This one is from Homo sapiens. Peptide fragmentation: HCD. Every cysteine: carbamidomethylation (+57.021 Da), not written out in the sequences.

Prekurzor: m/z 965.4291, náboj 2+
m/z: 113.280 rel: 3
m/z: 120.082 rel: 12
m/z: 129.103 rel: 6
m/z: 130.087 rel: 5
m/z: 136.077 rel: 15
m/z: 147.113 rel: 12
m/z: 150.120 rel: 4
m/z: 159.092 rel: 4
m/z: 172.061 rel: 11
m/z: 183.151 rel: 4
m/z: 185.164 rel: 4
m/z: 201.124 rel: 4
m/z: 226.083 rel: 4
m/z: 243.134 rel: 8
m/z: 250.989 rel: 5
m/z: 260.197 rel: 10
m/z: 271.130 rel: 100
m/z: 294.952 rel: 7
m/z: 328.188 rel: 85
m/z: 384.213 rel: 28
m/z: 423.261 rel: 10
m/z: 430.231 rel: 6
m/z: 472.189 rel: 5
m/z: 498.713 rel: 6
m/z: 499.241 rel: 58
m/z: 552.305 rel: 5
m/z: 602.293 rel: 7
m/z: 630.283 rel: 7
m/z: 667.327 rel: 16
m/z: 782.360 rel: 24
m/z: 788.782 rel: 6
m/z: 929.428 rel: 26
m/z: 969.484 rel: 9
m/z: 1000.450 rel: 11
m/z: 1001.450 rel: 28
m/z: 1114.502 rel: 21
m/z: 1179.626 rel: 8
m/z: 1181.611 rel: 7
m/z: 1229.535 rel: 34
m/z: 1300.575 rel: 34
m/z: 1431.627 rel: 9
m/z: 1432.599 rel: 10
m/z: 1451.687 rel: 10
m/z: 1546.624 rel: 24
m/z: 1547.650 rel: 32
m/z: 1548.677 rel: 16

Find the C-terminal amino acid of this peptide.
Lysine (K).

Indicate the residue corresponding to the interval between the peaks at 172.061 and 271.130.
The residue mass of valine (V) is 99.068, which matches the gap of 99.069.

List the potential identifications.
(+42.01)-EVLDMADNAFDDEYLK, secure

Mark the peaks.
120.082 -> Imm-F, 129.103 -> y1-H2O+, 130.087 -> y1-NH3+, 136.077 -> Imm-Y, 147.113 -> y1+, 172.061 -> b1+, 243.134 -> a2+, 260.197 -> y2+, 271.130 -> b2+, 328.188 -> internal-VLD, 384.213 -> b3+, 423.261 -> y3+, 499.241 -> b4+, 552.305 -> y4+, 630.283 -> b5+, 667.327 -> y5+, 782.360 -> y6+, 929.428 -> y7+, 1114.502 -> y9+, 1229.535 -> y10+, 1300.575 -> y11+, 1431.627 -> y12+, 1546.624 -> y13+